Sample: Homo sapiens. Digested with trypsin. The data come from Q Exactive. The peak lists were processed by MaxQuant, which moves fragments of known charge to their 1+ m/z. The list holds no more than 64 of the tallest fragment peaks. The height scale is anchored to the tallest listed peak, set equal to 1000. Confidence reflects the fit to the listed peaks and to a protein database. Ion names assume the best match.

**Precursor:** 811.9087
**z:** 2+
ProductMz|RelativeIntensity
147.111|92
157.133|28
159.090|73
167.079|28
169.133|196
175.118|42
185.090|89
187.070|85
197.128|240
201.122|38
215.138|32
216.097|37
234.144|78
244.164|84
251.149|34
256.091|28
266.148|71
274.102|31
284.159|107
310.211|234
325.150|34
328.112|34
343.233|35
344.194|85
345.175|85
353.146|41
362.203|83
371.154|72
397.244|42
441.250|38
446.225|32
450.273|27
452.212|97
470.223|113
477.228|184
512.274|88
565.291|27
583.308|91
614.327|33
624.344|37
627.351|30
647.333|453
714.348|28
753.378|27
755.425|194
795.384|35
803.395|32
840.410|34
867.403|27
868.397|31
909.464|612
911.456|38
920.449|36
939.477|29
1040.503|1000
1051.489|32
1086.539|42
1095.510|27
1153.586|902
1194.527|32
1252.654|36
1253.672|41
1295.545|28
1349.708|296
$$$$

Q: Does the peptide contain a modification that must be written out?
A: No, none to report.

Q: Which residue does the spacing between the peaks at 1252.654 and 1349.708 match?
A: Gap of 97.054 observed, consistent with residue mass 97.053 for proline (P).

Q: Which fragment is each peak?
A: 147.111: y1, 234.144: y2, 362.203: y3, 477.228: y4, 647.333: y6, 909.464: y8, 1040.503: y9, 1153.586: y10, 1252.654: y11, 1349.708: y12, 187.070: b2, 274.102: b3, 371.154: b4, 470.223: b5, 583.308: b6, 714.348: b7, 344.194: y3-H2O, 345.175: y3-NH3, 256.091: b3-H2O, 353.146: b4-H2O, 452.212: b5-H2O, 565.291: b6-H2O, 803.395: prec-NH3^2, 167.079: int. SP-H2O, 169.133: int. PV-CO, 185.090: int. SP, 197.128: int. PV, 216.097: int. QS, 266.148: int. SPV-H2O, 284.159: int. SPV, 310.211: int. PVL, 397.244: int. SPVL, 441.250: int. PVLM

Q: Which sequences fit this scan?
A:
- ADSPVLMVYGLDQSK - 99%

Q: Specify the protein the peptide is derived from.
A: Heterogeneous nuclear ribonucleoprotein L (HNRNPL, P14866), residues 379 to 393.